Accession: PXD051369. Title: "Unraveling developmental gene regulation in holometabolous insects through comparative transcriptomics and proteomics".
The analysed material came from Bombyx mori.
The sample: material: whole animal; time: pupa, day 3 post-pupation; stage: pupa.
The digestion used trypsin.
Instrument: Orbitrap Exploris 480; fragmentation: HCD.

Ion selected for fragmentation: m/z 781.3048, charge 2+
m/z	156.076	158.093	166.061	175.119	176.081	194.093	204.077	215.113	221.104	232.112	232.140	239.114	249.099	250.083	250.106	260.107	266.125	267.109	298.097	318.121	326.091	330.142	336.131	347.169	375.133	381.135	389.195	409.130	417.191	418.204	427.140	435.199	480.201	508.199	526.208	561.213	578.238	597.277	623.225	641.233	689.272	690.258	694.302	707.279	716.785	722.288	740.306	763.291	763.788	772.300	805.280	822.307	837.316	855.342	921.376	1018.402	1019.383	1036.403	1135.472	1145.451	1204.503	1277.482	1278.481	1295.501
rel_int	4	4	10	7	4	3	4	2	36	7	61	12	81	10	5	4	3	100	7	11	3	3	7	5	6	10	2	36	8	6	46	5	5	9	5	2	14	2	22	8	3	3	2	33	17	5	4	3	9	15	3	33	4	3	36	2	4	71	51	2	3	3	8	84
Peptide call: EHC(cam)VDVDEC(cam)ADGR
Posterior probability: 99%
Other possibilities: none
Formula: C59H92N20O26S2
Calculated mass: 1560.5933 Da
Mass error: +1.1 ppm
Intensity explained: 84%
Backbone bonds with an ion: 12 of 12
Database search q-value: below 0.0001
Source protein: TSP C-terminal domain-containing protein (A0A8R2R0G2)
Position in protein: 539-551
Neutral mass: 1560.595 Da
Order taken from the database: none
Peak labels: 175.119 -> y1 | 232.140 -> y2 | 347.169 -> y3 | 418.204 -> y4 | 578.238 -> y5 | 707.279 -> y6 | 822.307 -> y7 | 921.376 -> y8 | 1036.403 -> y9 | 1135.472 -> y10 | 1295.501 -> y11 | 716.785 -> y12(2+) | 267.109 -> b2 | 427.140 -> b3 | 526.208 -> b4 | 641.233 -> b5 | 740.306 -> b6 | 158.093 -> y1-17 | 215.113 -> y2-17 | 330.142 -> y3-17 | 561.213 -> y5-17 | 689.272 -> y6-18 | 690.258 -> y6-17 | 805.280 -> y7-17 | 1019.383 -> y9-17 | 1277.482 -> y11-18 | 1278.481 -> y11-17 | 249.099 -> b2-18 | 409.130 -> b3-18 | 508.199 -> b4-18 | 623.225 -> b5-18 | 722.288 -> b6-18 | 837.316 -> b7-18 | 239.114 -> a2 | 772.300 -> precursor-18(2+) | 232.112 -> C(cam)V-28 internal | 260.107 -> C(cam)V internal | 298.097 -> HC(cam) internal | 375.133 -> C(cam)VD internal